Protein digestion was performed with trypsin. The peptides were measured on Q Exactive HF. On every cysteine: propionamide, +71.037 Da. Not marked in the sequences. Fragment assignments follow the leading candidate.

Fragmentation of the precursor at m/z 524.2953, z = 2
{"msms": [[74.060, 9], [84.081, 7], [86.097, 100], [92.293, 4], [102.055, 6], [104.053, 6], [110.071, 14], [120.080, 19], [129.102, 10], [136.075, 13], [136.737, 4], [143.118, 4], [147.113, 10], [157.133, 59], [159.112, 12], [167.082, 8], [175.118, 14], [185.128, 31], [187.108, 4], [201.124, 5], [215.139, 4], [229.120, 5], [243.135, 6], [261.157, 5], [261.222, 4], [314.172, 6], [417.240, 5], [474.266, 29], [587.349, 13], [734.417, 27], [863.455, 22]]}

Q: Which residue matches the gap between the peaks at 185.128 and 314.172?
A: Between the peaks lies a gap of 129.044, matching glutamate (E), for which the residue mass is 129.043.

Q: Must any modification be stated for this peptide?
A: Negative.

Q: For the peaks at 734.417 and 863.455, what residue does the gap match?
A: The step is 129.038; glutamate (E) has residue mass 129.043 and matches it.

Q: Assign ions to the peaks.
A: {"y1": 175.118, "y3": 417.240, "y4": 474.266, "y5": 587.349, "y6": 734.417, "y7": 863.455, "b2": 185.128, "b3": 314.172, "a2": 157.133, "internal-LE-CO": 215.139, "internal-LE": 243.135, "internal-FL": 261.157, "imm(L/I)": 86.097, "imm(E)": 102.055, "imm(F)": 120.080}

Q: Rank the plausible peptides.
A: ALEFLGLER - 99%

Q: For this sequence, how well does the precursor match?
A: Calculated m/z: 524.2953; error: 0.0 ppm.

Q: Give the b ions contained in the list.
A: b2 and b3.

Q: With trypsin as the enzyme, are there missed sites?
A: Count: 0.